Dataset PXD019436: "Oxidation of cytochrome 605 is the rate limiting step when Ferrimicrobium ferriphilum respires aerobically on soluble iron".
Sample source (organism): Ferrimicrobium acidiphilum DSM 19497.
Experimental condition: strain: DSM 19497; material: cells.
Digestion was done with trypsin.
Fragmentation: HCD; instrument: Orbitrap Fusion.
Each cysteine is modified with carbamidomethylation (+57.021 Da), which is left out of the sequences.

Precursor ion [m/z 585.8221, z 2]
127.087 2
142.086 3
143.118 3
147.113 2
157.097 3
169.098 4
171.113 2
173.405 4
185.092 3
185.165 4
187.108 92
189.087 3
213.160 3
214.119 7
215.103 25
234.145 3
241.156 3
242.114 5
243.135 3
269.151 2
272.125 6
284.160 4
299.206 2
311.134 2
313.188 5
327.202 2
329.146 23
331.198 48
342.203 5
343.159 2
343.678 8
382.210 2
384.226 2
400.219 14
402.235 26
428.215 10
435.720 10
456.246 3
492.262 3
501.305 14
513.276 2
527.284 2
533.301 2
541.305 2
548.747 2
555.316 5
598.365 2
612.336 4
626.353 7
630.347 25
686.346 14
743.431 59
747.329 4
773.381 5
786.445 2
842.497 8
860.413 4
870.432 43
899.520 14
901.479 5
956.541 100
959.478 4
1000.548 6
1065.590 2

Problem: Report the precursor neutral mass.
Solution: Mass (neutral) 1169.630 Da, computed as (m/z − 1.00728) × 2.

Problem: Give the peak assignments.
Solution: 147.113 [y1]; 234.145 [y2]; 331.198 [y3]; 402.235 [y4]; 501.305 [y5]; 630.347 [y6]; 743.431 [y7]; 842.497 [y8]; 899.520 [y9]; 956.541 [y10]; 215.103 [b2]; 272.125 [b3]; 329.146 [b4]; 428.215 [b5]; 313.188 [y3-H2O]; 384.226 [y4-H2O]; 612.336 [y6-H2O]; 311.134 [b4-H2O]; 187.108 [a2]; 400.219 [a5]; 143.118 [int(VA-CO)]; 157.097 [int(VG)]; 169.098 [int(AP)]; 171.113 [int(VA)]; 185.092 [int(PS)]; 185.165 [int(VI-CO)]; 213.160 [int(VI)]; 214.119 [int(VGG)]; 243.135 [int(IQ(deam))]; 327.202 [int(GGVI)]; 342.203 [int(VIQ(deam))]

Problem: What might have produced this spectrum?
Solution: DVGGVIQ(deam)VAPSK - secure, 99%

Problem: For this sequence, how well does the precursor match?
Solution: We calculate m/z 585.8219, so the error is +0.4 ppm.

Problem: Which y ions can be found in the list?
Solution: y1, y2, y3, y4, y5, y6, y7, y8, y9 and y10.